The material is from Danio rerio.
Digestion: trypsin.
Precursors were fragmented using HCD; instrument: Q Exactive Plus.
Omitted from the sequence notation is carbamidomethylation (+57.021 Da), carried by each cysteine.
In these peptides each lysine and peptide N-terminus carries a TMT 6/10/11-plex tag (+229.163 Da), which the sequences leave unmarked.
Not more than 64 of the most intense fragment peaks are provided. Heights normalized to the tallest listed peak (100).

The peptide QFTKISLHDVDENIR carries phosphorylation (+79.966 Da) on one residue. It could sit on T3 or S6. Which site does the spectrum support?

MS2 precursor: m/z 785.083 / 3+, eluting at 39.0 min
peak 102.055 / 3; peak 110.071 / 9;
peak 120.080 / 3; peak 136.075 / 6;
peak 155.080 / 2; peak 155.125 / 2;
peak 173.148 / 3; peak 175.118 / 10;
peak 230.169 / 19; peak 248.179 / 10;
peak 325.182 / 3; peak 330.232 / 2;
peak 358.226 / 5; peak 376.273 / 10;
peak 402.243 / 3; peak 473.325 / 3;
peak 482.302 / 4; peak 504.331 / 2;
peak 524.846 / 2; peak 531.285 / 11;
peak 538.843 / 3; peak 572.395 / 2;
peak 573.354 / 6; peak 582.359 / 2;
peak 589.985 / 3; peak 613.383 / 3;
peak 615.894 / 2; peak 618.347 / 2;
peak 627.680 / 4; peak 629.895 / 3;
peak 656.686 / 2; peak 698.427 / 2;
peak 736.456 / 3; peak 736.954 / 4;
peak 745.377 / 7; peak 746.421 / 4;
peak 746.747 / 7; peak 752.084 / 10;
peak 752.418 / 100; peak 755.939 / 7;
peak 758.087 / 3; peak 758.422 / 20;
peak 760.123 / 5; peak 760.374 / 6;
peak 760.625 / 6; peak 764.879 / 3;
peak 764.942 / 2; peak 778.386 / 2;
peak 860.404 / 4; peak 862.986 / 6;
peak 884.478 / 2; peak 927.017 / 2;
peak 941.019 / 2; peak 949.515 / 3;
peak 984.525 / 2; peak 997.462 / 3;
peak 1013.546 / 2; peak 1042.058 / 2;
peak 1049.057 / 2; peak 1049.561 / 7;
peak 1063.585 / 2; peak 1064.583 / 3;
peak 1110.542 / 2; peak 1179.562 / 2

Assigned site S6: QFTKIS(+79.97)LHDVDENIR. b4++ at 482.302 and b5++ at 538.843 will fit S6 but will not fit T3.

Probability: 0.99
Ion assignments: y1 (175.118), y3 (402.243), y4 (531.285), y6 (745.377), y7 (860.404), y8 (997.462), y9 (1110.542), b1 (358.226), b4++ (482.302), b5++ (538.843), y10-H3PO4 (1179.562), y14-H3PO4++ (949.515), b6-H3PO4++ (573.354), b7-H3PO4++ (629.895), b8-H3PO4++ (698.427), b9-H3PO4++ (755.939), b11-H3PO4++ (862.986), b13-H3PO4++ (984.525), a1 (330.232), precursor-H3PO4+++ (752.418), TKI internal (572.395), imm. E (102.055), imm. H (110.071), imm. F (120.080), cleaved tag (230.169)